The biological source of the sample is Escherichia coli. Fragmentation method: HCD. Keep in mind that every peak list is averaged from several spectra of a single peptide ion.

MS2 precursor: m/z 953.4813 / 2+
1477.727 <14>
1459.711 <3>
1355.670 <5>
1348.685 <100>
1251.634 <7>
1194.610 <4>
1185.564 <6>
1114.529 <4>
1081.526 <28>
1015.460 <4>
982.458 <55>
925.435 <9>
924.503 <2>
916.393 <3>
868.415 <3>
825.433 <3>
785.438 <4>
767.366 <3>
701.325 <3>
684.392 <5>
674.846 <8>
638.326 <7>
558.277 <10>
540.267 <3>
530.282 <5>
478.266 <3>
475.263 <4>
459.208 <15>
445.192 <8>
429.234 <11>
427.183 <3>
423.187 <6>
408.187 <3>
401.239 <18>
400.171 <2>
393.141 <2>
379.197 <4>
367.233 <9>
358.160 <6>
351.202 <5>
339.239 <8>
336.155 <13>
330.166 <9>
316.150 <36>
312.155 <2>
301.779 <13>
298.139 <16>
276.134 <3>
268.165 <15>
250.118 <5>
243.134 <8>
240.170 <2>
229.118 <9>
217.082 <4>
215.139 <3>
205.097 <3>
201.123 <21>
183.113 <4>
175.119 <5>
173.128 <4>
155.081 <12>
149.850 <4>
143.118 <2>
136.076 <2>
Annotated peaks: 155.081 [int PG], 173.128 [a2], 175.119 [y1], 183.113 [b2-H2O], 201.123 [b2], 215.139 [int IE-CO], 217.082 [int TD], 229.118 [int DI], 243.134 [int IE], 268.165 [int PGL], 298.139 [b3-H2O], 312.155 [int TDI-H2O], 316.150 [b3], 330.166 [int TDI], 358.160 [int DIE], 367.233 [int PGLV], 401.239 [a4], 429.234 [b4], 459.208 [int TDIE], 475.263 [y4], 530.282 [a5], 540.267 [b5-H2O], 558.277 [b5], 638.326 [y5], 674.846 [y13++], 767.366 [y6], 825.433 [b8], 868.415 [y7], 924.503 [b9], 925.435 [y8], 982.458 [y9], 1081.526 [y10], 1194.610 [y11], 1251.634 [y12], 1348.685 [y13], 1459.711 [y14-H2O], 1477.727 [y14]
Peptide candidates:
1. VTDIEPGLVGGTEF[Oxidation]SNVR - 0.99
Mods: oxidation on F14; Molecular formula: C82H132N22O30; Monoisotopic mass: 1904.9480 Da; Matched intensity: 79%; Cleavages seen: 14 of 17; From protein: NADP-dependent 3-hydroxy acid dehydrogenase YdfG (ydfG, P39831); Protein positions: 172-189